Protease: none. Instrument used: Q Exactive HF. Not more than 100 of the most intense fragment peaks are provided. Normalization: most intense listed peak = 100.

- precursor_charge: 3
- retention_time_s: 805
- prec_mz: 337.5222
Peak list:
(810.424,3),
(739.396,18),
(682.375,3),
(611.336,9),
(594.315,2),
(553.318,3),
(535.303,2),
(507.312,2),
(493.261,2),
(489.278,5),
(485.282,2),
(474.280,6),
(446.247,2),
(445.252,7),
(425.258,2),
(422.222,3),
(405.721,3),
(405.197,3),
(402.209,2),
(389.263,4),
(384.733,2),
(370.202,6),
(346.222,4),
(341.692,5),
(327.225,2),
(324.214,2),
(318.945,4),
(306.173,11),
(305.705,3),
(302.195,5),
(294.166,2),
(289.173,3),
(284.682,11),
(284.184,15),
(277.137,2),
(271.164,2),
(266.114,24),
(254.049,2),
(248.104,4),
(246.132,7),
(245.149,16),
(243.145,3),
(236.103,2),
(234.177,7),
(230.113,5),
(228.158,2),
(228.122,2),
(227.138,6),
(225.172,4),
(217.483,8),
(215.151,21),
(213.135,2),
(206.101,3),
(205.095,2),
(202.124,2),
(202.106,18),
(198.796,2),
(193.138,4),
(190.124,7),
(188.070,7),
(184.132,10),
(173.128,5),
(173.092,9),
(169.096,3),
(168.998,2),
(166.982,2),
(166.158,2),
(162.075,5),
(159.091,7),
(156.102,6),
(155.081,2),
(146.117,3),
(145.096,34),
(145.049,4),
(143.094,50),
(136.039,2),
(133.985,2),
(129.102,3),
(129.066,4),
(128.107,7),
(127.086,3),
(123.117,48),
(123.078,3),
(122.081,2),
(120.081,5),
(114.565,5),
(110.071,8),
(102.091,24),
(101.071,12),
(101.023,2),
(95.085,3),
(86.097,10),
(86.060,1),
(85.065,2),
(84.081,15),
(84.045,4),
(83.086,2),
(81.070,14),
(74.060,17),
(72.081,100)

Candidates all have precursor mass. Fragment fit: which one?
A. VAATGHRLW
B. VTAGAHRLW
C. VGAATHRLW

B, peptide VTAGAHRLW.

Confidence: secure, 99%
Ions assigned:
imm. V 72.08
imm. T 74.06
imm. L/I 86.10
imm. H 110.07
imm. W 159.09
a2 173.13
y1 205.10
TAG internal 230.11
y4++ 306.17
y5++ 341.69
y6++ 370.20
y7++ 405.72
GAHR internal 422.22
y3 474.28
y4-NH3 594.32
y4 611.34
y5 682.38
y6 739.40